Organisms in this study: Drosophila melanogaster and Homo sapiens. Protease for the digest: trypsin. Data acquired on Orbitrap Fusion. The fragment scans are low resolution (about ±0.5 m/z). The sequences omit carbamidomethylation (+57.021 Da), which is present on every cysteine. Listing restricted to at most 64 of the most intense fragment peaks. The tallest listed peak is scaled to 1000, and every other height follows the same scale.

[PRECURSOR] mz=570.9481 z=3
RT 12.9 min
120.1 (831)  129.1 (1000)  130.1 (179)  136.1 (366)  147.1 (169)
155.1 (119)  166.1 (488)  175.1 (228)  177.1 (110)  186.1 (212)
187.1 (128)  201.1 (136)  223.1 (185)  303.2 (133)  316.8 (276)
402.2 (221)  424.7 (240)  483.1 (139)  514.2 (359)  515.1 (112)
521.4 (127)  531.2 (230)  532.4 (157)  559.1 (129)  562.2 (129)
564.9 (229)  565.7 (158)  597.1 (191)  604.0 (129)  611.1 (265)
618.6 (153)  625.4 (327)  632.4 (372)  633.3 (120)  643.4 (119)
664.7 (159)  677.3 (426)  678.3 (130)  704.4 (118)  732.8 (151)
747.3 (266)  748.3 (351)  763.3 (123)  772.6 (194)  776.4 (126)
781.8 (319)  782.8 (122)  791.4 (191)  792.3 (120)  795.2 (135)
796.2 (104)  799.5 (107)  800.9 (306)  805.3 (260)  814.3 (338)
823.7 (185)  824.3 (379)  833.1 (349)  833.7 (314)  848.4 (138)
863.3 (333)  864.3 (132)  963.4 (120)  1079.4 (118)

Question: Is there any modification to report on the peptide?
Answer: The answer is no.

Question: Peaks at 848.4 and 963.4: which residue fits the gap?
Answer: gap=115.0; residue=aspartate (D); residue mass=115.0

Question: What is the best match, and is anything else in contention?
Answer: DRELYADTDTEVKR, secure, 99%

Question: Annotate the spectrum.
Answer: 677.3 b5, 632.4 y5, 136.1 immonium Y, 514.2 b4, 748.3 b6, 863.3 b7, 316.8 y5++, 747.3 y6, 424.7 y7++, 531.2 y4 or b9-H2O++, 564.9 precursor-H2O+++, 175.1 y1, 402.2 y3, 848.4 y7, 201.1 b3++, 303.2 y2, 864.3 b7 isotope, 678.3 b5 isotope, 633.3 y5 isotope, 963.4 y8, 1079.4 b9, 515.1 b4 isotope

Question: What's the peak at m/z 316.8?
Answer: Identity of m/z 316.8: y5++ - the last 5 residues (TEVKR), charge 2+.

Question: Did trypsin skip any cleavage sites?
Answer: The number of missed sites is 2: after R2 and K13.

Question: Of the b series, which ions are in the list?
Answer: b3, b4, b5, b6, b7 and b9.